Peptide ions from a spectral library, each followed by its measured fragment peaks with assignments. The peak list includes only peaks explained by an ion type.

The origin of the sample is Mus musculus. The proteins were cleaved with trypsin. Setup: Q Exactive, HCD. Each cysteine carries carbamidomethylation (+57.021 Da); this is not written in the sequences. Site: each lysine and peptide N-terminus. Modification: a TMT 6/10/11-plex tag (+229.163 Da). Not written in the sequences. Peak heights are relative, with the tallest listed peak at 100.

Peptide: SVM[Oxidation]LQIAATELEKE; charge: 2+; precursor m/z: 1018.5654
230.170 100 cleaved tag
289.207 14 a1
317.203 42 b1
388.276 33 a2
398.260 5 b2-H2O
416.271 32 b2
499.308 36 b3-CH4SO
505.319 34 y2
563.306 11 b3
600.392 5 int. LEK
612.392 19 b4-CH4SO
634.362 11 y3
676.390 4 b4
740.451 36 b5-CH4SO
747.445 14 y4
804.451 9 b5
853.535 15 b6-CH4SO
876.489 7 y5
924.573 13 b7-CH4SO
977.539 8 y6
986.574 30 prec-CH4SO++
995.609 5 b8-CH4SO
1048.572 12 y7
1119.611 17 y8
1232.693 8 y9
1556.876 4 y12-CH4SO
Certainty: good, 90%

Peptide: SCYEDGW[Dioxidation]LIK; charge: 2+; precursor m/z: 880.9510
136.076 4 imm Y
230.170 100 cleaved tag
276.098 3 int. GW[Dioxidation]
289.208 9 a1
317.203 16 b1
359.249 3 y1-NH3
376.276 71 y1
389.182 1 int. GW[Dioxidation]L
391.127 4 int. DGW[Dioxidation]
449.238 12 a2
477.234 19 b2
489.361 18 y2
602.444 10 y3
612.303 12 a3
640.296 9 b3
741.343 6 a4
769.340 15 b4
803.487 14 y4-NH3
871.945 3 prec-H2O++
872.444 5 prec-NH3++
877.535 28 y5
884.366 43 b5
941.394 4 b6
992.561 8 y6
1121.611 4 y7
1131.463 5 a7
1159.458 11 b7
1244.546 3 a8
1272.545 7 b8
1273.549 7 b8 isotope
1385.627 5 b9
Certainty: good, 90%

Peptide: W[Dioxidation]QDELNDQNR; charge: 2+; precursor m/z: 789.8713
101.072 4 imm Q
102.055 6 imm E
112.087 6 imm R-NH3
158.093 22 y1-NH3
175.119 68 y1
230.170 83 cleaved tag
244.093 6 int. QD
272.135 19 y2-NH3
399.211 17 y3-H2O
400.194 5 y3-NH3
417.221 100 y3
420.244 18 a1
448.240 24 b1
532.246 5 y4
548.304 13 a2
576.298 11 b2
629.267 5 y5-NH3
691.325 62 b3
759.375 14 y6
820.366 44 b4
888.419 23 y7
933.450 13 b5
1047.499 5 b6
1162.520 21 b7
Certainty: good, 90%

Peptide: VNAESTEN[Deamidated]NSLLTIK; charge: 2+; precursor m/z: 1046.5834
186.088 2 int. NA
201.124 2 int. SL
230.078 2 int. N[Deamidated]N
230.170 100 cleaved tag
301.244 24 a1
315.167 2 int. NSL
329.239 29 b1
359.249 2 y1-NH3
376.276 70 y1
415.287 5 a2
443.282 31 b2
486.324 14 a3
489.360 26 y2
514.319 18 b3
590.408 32 y3
615.367 11 a4
643.362 33 b4
702.400 2 a5
703.492 12 y4
712.383 2 b5-H2O
730.393 13 b5
803.446 2 a6
813.431 4 b6-H2O
816.574 3 y5
831.441 6 b6
903.605 6 y6
932.488 4 a7
942.471 3 b7-H2O
943.473 3 b7-H2O isotope
960.483 14 b7
999.638 2 y7-H2O
1000.630 3 y7-NH3
1017.651 22 y7
1038.077 3 prec-NH3++
1038.579 4 prec-NH3++ isotope
1057.504 2 b8-H2O
1058.494 2 b8-NH3
1075.511 18 b8
1132.679 6 y8
1189.553 2 b9
1276.584 3 b10
1277.588 3 b10 isotope
1389.674 2 b11
1449.800 2 y11
1450.807 2 y11 isotope
Certainty: firm, 99%